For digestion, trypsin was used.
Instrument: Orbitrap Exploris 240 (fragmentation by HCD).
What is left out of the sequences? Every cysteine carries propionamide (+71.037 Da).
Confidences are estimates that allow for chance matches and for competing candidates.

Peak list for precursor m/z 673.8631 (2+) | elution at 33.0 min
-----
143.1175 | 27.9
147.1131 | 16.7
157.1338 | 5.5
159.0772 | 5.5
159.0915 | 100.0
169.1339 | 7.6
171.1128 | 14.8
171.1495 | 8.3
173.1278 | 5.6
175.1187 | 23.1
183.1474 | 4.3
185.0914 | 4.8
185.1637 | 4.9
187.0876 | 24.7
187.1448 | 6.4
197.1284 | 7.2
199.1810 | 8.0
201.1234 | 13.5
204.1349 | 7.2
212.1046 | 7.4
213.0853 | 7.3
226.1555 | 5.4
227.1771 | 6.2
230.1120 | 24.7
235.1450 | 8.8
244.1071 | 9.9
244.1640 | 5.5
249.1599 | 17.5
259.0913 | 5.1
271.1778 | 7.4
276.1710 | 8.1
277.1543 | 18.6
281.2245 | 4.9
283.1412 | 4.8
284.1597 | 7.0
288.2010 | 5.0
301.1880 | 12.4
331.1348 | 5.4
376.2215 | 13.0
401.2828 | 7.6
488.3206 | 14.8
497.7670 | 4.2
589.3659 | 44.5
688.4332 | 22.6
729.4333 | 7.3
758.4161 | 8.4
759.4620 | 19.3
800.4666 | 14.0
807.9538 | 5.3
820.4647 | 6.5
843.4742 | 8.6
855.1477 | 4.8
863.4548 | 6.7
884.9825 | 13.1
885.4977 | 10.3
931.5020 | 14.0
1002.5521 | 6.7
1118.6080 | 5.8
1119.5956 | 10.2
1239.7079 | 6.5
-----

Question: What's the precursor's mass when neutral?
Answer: That works out to 1345.712 Da: (m/z − 1.00728) × 2.

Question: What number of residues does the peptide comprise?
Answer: Length: 14 residues.

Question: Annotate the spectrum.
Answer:
| m/z | ion |
|---|---|
| 143.1175 | a2 |
| 147.1131 | y1 |
| 171.1128 | b2 |
| 226.1555 | y2-H2O |
| 244.1640 | y2 |
| 284.1597 | y3-NH3 |
| 301.1880 | y3 |
| 729.4333 | y7 |
| 800.4666 | y8 |
| 931.5020 | y9 |
| 1002.5521 | y10 |

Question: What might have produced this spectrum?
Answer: GLSSAMAALMLGPK - very high, 99%

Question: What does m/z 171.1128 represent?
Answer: The signal at m/z 171.1128 corresponds to b2, namely the first 2 residues (GL), charge 1+.

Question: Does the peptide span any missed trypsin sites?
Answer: Zero missed sites.

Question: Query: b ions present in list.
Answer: b2.